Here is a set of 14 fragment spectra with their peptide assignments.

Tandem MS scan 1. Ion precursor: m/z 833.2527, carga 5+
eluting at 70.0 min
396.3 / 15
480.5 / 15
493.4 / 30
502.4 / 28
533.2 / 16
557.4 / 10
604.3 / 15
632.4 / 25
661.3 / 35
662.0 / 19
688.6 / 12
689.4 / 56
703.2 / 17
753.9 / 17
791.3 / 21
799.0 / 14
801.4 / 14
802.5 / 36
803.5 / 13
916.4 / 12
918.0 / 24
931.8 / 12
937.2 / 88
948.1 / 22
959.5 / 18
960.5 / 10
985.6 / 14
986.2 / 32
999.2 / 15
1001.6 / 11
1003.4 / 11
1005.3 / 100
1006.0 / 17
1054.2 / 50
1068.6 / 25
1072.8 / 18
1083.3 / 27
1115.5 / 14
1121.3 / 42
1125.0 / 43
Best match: (+304.21)-GGNVGINSFGFGGSNVHIILRPNTQPPPAPAPHATLPR - 0.90
Elemental formula: C181[13C]7H294N54[15N]2O51; Error: -0.9 ppm; Bond coverage: 17 of 37; Protein's organism: Homo sapiens; Measured neutral mass: 4161.227 Da; Residues whose order the peaks leave open: G1-N3, G13-V16, H17-I18, I19-R21, P22-Q25, P26-A29, P30-A31, P32-H33, A34-R38
Fragment ions: y7^2 396.3, y9^2 480.5, b8^2 502.4, b3 533.2, y5 557.4, b4 632.4, y13^2 661.3, b5 689.4, y7 791.3, y22^3 799.0, b21^3 801.4, b6 802.5, b6 M+1 803.5, b7 916.4, y26^3 918.0, y27^3 937.2, b25^3 948.1, y9 959.5, y9 M+1 960.5, b8-18 985.6, y28^3 986.2, b8 1003.4, y29^3 1005.3, y30^3 1054.2, y20^2 1072.8, y32^3 1121.3, b31^3 1125.0

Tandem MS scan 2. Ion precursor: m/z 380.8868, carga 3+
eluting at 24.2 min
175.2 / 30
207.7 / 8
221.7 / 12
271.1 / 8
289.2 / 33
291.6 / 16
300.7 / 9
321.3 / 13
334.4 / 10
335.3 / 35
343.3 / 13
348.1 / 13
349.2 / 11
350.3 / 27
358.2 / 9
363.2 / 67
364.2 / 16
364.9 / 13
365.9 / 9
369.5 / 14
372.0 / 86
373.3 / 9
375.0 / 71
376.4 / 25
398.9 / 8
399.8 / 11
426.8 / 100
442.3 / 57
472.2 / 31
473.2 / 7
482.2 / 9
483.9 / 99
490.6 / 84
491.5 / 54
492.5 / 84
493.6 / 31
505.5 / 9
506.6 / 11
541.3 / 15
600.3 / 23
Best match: (+304.21)-HVQEAPR - 0.90
Elemental formula: C43[13C]7H82N14[15N]2O14; Error: +1.2 ppm; Bond coverage: 5 of 6; Protein's organism: Homo sapiens; Measured neutral mass: 1139.639 Da; Residues whose order the peaks leave open: A5-P6
Fragment ions: y1 175.2, b1^2 221.7, b2^2 271.1, y5^2 300.7, b3^2 335.3, y3 343.3, y6^2 350.3, prec-18^3 375.0, b4^2 399.8, b1 442.3, y4 472.2, y4 M+1 473.2, b6^2 483.9, b2 541.3, y5 600.3

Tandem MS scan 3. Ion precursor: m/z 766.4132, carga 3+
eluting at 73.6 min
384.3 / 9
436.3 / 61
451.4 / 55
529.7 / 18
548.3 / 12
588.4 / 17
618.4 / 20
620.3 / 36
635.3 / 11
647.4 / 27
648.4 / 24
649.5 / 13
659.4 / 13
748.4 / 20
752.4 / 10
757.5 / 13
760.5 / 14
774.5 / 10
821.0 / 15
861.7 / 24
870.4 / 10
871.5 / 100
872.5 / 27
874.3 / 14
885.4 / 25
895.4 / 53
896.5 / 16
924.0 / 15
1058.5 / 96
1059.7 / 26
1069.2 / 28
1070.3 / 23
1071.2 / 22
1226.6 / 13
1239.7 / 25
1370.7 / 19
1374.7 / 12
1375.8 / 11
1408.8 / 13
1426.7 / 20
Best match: (+304.21)-SILC(+45.99)QYPASLPDAHK(+304.21) - 0.99
Elemental formula: C90[13C]14H167N21[15N]4O28S2; Error: -1.2 ppm; Bond coverage: 10 of 14; Protein's organism: Homo sapiens; Measured neutral mass: 2296.218 Da; Residues whose order the peaks leave open: S1-L3, P7-A8, S9-L10
Fragment ions: b4^2 384.3, y5^2 436.3, y1 451.4, b6^2 529.7, y2 588.4, b3 618.4, y9^2 620.3, y3 659.4, prec-18^3 760.5, y4 774.5, y5 871.5, y5 M+1 872.5, b5 895.4, b5 M+1 896.5, b14^2 924.0, b6 1058.5, b6 M+1 1059.7, b8 1226.6, y9 1239.7, b10-18 1408.8, b10 1426.7

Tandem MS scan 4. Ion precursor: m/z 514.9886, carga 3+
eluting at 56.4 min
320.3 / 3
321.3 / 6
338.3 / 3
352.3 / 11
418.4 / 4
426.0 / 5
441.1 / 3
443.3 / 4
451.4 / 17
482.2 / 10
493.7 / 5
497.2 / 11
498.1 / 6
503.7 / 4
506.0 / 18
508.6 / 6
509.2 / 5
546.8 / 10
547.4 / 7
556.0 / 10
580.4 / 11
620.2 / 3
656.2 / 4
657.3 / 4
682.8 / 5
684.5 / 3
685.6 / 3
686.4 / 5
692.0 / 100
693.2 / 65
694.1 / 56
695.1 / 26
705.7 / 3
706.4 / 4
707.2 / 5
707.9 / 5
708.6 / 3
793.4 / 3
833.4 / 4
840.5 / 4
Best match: (+304.21)-RLEFIEK(+304.21) - 0.95
Elemental formula: C59[13C]14H121N13[15N]4O18; Error: +0.8 ppm; Bond coverage: 4 of 6; Measured neutral mass: 1541.944 Da; Residues whose order the peaks leave open: R1-E3
Fragment ions: b3^2 352.3, b4^2 426.0, y1 451.4, b5^2 482.2, b6^2 546.8, y2 580.4, y4 840.5

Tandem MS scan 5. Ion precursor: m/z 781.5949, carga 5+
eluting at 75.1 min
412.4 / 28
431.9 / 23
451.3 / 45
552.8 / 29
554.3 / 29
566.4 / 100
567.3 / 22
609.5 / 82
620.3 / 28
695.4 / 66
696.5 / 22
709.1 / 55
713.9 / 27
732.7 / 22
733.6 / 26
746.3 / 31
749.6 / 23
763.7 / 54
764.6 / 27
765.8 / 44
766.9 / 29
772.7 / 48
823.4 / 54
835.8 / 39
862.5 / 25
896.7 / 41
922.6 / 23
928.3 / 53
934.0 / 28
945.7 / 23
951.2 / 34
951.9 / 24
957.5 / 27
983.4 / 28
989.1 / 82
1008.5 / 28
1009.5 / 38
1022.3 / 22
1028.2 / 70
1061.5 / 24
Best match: (+304.21)-DEALEQNIQALEENHQTQEQESLVQEDK(+304.21) - 0.90
Elemental formula: C151[13C]14H265N41[15N]4O63; Error: +2.9 ppm; Bond coverage: 11 of 27; Protein's organism: Homo sapiens; Measured neutral mass: 3902.938 Da; Residues whose order the peaks leave open: D1-A3, Q6-I8, Q9-E12, E13-N14, H15-L23
Fragment ions: y4^2 412.4, b5^2 431.9, y1 451.3, y2 566.4, y2 M+1 567.3, b3 620.3, y3 695.4, y3 M+1 696.5, b4 733.6, y16^3 749.6, y4 823.4, b5 862.5, y20^3 896.7, y5 922.6, b14^2 951.9

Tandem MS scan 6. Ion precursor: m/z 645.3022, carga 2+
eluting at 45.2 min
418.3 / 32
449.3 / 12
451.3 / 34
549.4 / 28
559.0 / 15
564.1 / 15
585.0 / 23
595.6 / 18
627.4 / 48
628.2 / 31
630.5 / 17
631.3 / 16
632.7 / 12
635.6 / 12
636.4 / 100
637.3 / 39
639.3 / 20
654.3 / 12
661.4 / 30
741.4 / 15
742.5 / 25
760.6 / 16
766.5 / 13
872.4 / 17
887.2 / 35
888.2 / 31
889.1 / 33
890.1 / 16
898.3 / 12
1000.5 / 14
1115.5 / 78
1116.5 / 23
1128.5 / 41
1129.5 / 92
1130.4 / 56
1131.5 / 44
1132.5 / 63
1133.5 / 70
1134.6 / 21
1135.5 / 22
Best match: (+304.21)-SMMSMGADR - 0.99
Elemental formula: C44[13C]7H89N13[15N]2O17S3; Error: -0.0 ppm; Bond coverage: 6 of 8; Protein's organism: Homo sapiens; Measured neutral mass: 1288.590 Da; Residues whose order the peaks leave open: G6-A7
Fragment ions: y4 418.3, y5 549.4, b3 654.3, b4 741.4, b5 872.4, y8 898.3, b7 1000.5, b8 1115.5, b8 M+1 1116.5

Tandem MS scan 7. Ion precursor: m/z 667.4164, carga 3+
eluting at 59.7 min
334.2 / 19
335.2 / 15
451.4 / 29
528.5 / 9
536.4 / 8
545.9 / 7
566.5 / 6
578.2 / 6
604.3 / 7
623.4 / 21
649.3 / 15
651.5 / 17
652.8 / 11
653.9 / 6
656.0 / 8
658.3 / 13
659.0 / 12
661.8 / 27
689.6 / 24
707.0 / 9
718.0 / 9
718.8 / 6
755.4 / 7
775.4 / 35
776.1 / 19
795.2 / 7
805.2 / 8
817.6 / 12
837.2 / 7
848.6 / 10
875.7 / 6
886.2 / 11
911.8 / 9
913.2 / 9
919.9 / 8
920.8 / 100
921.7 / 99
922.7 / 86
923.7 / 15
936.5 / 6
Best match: (+304.21)-SVLNNLK(+304.21)GDK(+304.21) - 0.99
Elemental formula: C70[13C]21H157N17[15N]6O25; Error: +1.3 ppm; Bond coverage: 7 of 9; Protein's organism: Homo sapiens; Measured neutral mass: 1999.227 Da; Residues whose order the peaks leave open: N4-L6
Fragment ions: y1 451.4, y4^2 528.5, y2 566.5, b3 604.3, y3 623.4, prec-18^3 661.8, b7^2 689.6, b8^2 718.0, y8^2 755.4, b9^2 775.4, y9^2 805.2

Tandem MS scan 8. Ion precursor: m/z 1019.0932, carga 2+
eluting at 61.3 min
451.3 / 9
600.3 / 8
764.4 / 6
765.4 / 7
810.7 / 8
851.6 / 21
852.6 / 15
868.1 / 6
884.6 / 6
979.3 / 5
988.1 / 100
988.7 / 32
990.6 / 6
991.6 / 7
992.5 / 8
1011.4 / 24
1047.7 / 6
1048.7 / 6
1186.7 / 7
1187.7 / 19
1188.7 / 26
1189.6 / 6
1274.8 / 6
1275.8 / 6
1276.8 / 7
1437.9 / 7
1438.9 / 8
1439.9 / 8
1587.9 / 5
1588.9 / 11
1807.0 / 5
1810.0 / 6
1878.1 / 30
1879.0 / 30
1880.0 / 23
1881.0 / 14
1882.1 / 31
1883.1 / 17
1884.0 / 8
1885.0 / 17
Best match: (+304.21)-NK(+304.21)PVNLYC(+45.99)K(+304.21) - 0.90
Elemental formula: C73[13C]21H156N16[15N]6O22S2; Error: -0.7 ppm; Bond coverage: 5 of 8; Protein's organism: Homo sapiens; Measured neutral mass: 2036.172 Da; Residues whose order the peaks leave open: N1-K2, P3-V4, N5-L6
Fragment ions: y1 451.3, y2 600.3, b2 851.6, y5 990.6, b4 1047.7, y7 1186.7, b6 1274.8, b7 1437.9

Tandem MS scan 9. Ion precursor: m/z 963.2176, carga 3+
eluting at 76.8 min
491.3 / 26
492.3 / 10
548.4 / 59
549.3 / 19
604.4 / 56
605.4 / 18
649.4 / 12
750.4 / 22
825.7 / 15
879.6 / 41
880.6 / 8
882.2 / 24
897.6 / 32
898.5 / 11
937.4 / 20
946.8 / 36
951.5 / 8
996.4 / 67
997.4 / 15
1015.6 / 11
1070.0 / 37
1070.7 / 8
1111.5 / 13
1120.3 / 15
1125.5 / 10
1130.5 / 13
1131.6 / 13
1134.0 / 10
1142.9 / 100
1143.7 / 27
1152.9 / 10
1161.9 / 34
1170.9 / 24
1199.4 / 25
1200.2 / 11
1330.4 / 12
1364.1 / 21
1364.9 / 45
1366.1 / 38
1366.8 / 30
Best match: (+304.21)-WIPGAADDSK(+304.21)LEVFTTPK(+304.21) - 0.99
Elemental formula: C115[13C]21H214N24[15N]6O37; Error: -0.1 ppm; Bond coverage: 11 of 17; Protein's organism: Homo sapiens; Measured neutral mass: 2886.631 Da; Residues whose order the peaks leave open: P3-D7, S9-K10, P17-K18
Fragment ions: b1 491.3, b1 M+1 492.3, y2 548.4, y2 M+1 549.3, b2 604.4, b2 M+1 605.4, y3 649.4, y4 750.4, b10^2 825.7, y10^2 879.6, b11^2 882.2, y5 897.6, y5 M+1 898.5, y11^2 or b12-18^2 937.4, b12^2 946.8, b13^2 996.4, b7 1015.6, b14^2 1070.0, b15^2 1120.3, y7 1125.5, b8 1130.5, y16^2 1142.9, b16^2 1170.9, y17^2 1199.4

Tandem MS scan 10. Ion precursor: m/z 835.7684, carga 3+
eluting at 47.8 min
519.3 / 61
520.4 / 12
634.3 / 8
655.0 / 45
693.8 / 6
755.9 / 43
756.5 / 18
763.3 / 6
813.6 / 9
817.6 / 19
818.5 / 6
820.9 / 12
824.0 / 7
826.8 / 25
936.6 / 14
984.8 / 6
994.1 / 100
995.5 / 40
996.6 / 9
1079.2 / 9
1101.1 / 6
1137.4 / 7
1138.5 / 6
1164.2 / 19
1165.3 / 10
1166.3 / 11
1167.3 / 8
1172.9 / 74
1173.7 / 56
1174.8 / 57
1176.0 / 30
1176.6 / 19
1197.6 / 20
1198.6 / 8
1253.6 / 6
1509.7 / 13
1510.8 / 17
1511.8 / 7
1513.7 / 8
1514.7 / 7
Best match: (+304.21)-SQTSTADSDLK(+304.21)EDGISSR - 0.99
Elemental formula: C90[13C]14H175N25[15N]4O41; Error: -0.7 ppm; Bond coverage: 8 of 17; Protein's organism: Homo sapiens; Measured neutral mass: 2504.283 Da; Residues whose order the peaks leave open: S1-A6, S8-D9, L10-K11, G14-I15
Fragment ions: y5 519.3, y6 634.3, y9^2 655.0, y11^2 755.9, y7 763.3, y12^2 813.6, b12^2 936.6, b13^2 994.1, b7 995.5, b7 M+1 996.6, b15^2 1079.2, b17^2 1166.3, b9 1197.6, b9 M+1 1198.6, y11 1510.8, y11 M+1 1511.8

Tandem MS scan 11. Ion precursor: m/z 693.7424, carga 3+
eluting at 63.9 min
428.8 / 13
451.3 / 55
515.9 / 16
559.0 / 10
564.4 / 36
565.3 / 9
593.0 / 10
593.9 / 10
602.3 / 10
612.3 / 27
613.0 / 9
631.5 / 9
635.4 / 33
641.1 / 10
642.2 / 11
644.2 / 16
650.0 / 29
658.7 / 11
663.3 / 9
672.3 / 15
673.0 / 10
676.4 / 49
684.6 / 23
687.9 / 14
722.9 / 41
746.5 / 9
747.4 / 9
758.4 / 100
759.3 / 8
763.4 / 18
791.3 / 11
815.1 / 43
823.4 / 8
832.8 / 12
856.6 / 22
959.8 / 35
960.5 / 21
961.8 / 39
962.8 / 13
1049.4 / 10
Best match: (+304.21)-EAHLTPYSLQAIK(+304.21) - 0.99
Elemental formula: C83[13C]14H157N19[15N]4O26; Error: +1.6 ppm; Bond coverage: 10 of 12; Protein's organism: Homo sapiens; Measured neutral mass: 2078.205 Da; Residues whose order the peaks leave open: A2-H3, P6-Y7
Fragment ions: b5^2 428.8, y1 451.3, b7^2 559.0, y2 564.4, y2 M+1 565.3, b8^2 602.3, y8^2 612.3, y3 635.4, b3 642.2, b9-18^2 650.0, b9^2 658.7, y9^2 663.3, prec-18^3 687.9, b10^2 722.9, y4-17 746.5, b11^2 758.4, y4 763.4, b12^2 815.1, y12^2 823.4, b5 856.6

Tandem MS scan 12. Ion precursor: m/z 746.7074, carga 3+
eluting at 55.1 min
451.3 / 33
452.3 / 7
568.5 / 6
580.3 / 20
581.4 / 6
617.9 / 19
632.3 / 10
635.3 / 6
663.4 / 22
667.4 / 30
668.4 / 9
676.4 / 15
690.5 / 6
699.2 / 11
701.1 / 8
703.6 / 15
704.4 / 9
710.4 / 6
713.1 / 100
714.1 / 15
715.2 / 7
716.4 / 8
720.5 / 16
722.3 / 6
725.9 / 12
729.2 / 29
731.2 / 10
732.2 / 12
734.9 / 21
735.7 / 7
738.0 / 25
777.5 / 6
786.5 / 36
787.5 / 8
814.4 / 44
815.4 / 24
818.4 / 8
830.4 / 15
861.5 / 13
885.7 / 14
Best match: (+304.21)-QTESSSDGGDGVFSEK(+304.21) - 0.90
Elemental formula: C81[13C]14H150N20[15N]4O37; Error: +2.6 ppm; Bond coverage: 4 of 15; Protein's organism: Homo sapiens; Measured neutral mass: 2237.100 Da; Residues whose order the peaks leave open: Q1-V12
Fragment ions: y1 451.3, y1 M+1 452.3, y2 580.3, y2 M+1 581.4, b3 or b11^2 663.4, y3 667.4, y3 M+1 668.4, b12^2 713.1, b13-18^2 777.5, b13^2 786.5, y4 814.4, y4 M+1 815.4

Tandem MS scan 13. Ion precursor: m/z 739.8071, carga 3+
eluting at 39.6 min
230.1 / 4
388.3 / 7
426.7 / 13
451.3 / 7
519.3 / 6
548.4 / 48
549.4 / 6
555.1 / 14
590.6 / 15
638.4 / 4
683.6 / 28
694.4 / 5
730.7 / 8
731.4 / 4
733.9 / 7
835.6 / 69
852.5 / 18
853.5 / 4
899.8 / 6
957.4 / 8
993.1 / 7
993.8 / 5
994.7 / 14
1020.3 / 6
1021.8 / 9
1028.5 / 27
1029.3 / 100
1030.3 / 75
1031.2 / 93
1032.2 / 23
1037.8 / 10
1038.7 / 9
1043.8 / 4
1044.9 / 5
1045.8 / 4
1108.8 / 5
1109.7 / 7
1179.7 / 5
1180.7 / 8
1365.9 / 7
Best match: (+304.21)-K(+304.21)DSVAAGK(+304.21)PK(+304.21) - 0.99
Elemental formula: C75[13C]28H177N17[15N]8O26; Error: -0.2 ppm; Bond coverage: 6 of 9; Protein's organism: Homo sapiens; Measured neutral mass: 2216.399 Da; Residues whose order the peaks leave open: K1-D2, S3-V4, G7-K8
Fragment ions: b2^2 426.7, y1 451.3, y4^2 519.3, y2 548.4, y2 M+1 549.4, y5^2 555.1, y6^2 590.6, y8^2 683.6, prec-18^3 733.9, b8^2 835.6, b2 852.5, b2 M+1 853.5, y4 1037.8, y5 1108.8, b5 1109.7, y6 1179.7, b6 1180.7, y8 1365.9

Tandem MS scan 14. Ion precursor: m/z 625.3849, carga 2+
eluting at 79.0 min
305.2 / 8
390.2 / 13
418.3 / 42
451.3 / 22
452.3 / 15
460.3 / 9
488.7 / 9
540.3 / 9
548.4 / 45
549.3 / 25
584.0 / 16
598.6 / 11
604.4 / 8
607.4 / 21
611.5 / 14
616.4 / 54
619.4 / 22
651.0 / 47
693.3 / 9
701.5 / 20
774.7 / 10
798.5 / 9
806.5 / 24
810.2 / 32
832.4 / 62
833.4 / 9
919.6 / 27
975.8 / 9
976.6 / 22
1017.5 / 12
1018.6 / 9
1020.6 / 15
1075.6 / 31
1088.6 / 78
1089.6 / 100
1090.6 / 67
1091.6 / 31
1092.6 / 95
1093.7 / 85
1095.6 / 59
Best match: (+304.21)-LMGSILGVR - 0.99
Elemental formula: C49[13C]7H101N13[15N]2O14S; Error: +0.3 ppm; Bond coverage: 7 of 8; Protein's organism: Homo sapiens; Measured neutral mass: 1248.755 Da; Residues whose order the peaks leave open: G3-S4
Fragment ions: a1 390.2, b1 418.3, y5-17 540.3, prec-18^2 616.4, b4 693.3, y7 701.5, b5 806.5, y8 832.4, y8 M+1 833.4, b6 919.6, b7 976.6, b8 1075.6

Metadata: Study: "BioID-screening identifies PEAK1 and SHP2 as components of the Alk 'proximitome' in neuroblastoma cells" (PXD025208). Biological source: Homo sapiens. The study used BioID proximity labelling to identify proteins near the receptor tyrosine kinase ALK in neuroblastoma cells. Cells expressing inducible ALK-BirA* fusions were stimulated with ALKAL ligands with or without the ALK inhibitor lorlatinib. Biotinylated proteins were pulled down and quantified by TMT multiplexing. The sample: strain: neuroblastoma cell line expressing inducible ALK-BirA*; material: cells; extract: streptavidin pull-down of biotinylated proteins. Digestion: trypsin. The fragmentation method was CID, and the measurements were made on Orbitrap Fusion Lumos. Fragments were measured at unit resolution, so match them within 0.5 m/z.